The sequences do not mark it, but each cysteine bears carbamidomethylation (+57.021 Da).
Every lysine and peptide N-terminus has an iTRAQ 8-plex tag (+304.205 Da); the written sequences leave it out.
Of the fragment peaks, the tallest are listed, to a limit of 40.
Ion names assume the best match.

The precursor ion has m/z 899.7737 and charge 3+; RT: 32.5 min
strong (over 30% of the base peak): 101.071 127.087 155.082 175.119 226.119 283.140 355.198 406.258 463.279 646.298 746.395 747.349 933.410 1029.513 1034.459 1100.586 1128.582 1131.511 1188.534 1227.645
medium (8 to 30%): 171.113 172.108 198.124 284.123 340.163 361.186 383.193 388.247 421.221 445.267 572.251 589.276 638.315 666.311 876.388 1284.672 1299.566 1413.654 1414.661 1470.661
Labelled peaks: [(175.119, "y1 +R"), (361.186, "y3 +GE"), (589.276, "y5 +PM"), (646.298, "y6 +G"), (747.349, "y7 +T"), (876.388, "y8 +E"), (933.410, "y9 +G"), (1034.459, "y10 +T"), (1131.511, "y11 +P"), (1188.534, "y12 +G"), (1413.654, "y14 +PQ"), (1470.661, "y15 +G"), (406.258, "b1 +T"), (463.279, "b2 +G"), (746.395, "b5 +P[Oxidation]P[Oxidation]G"), (1029.513, "b8 +P[Oxidation]P[Oxidation]G"), (1128.582, "b9 +V"), (1227.645, "b10 +V"), (1284.672, "b11 +G"), (572.251, "y5-NH3"), (1299.566, "y13-NH3"), (445.267, "b2-H2O"), (1100.586, "a9"), (127.087, "int(GP-CO)"), (155.082, "int(GP)"), (198.124, "int(PQ-CO)"), (226.119, "int(PQ)"), (283.140, "int(GPQ)"), (284.123, "int(GP[Oxidation]P[Oxidation])"), (340.163, "int(GPQG)"), (383.193, "int(P[Oxidation]P[Oxidation]GV)"), (101.071, "imm(Q)"), (1414.661, "y14 iso1")]
Possible sequences:
* TGP[Oxidation]P[Oxidation]GP[Oxidation]P[Oxidation]GVVGPQGPTGETGPMGER (75%)

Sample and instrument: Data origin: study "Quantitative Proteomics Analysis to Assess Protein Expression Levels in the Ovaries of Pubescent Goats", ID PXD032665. The sample was prepared from Capra hircus. Sample conditions: strain: Anhui white goat; material: ovary; itraq mix: prepubertal and pubertal ovaries. Proteins were digested with trypsin. The measurements were made on Q Exactive HF.